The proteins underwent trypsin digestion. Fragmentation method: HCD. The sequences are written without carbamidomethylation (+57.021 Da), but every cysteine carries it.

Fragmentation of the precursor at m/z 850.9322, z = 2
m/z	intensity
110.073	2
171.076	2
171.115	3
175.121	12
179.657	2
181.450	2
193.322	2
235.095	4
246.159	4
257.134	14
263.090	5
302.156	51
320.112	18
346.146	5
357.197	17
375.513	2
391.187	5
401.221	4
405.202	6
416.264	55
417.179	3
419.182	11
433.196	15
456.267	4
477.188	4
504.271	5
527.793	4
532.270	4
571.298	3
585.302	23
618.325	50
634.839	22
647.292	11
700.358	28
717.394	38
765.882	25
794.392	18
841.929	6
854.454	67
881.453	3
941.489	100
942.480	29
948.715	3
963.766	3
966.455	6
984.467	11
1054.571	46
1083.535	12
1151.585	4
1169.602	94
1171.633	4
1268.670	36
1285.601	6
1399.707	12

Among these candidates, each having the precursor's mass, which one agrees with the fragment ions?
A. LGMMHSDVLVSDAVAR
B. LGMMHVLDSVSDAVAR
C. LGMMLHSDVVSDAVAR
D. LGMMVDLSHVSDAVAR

Answer: D

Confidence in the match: high
Fragment ions: 941.489 is y9+, 1169.602 is y11+, 854.454 is y8+, 416.264 is y4+, 302.156 is b3+, 618.325 is y6+, 1054.571 is y10+, 717.394 is y7+, 1268.670 is y12+, 700.358 is y13++, 765.882 is y14++, 585.302 is y11++, 634.839 is y12++, 794.392 is y15++, 320.112 is GMM internal, 433.196 is b4+, 1399.707 is y13+, 175.121 is y1+, 1083.535 is b10+, 419.182 is GMMV internal, 647.292 is b6+, 984.467 is b9+, 1285.601 is b12+, 405.202 is a4+, 841.929 is parent-H2O++, 966.455 is b9-H2O+, 346.146 is MVD internal, 504.271 is a5+, 263.090 is MM internal, 532.270 is b5+, 246.159 is y2+, 1151.585 is y11-H2O+, 477.188 is MMVD internal, 527.793 is y10++, 235.095 is MM-CO internal, 171.115 is b2+, 110.073 is immonium H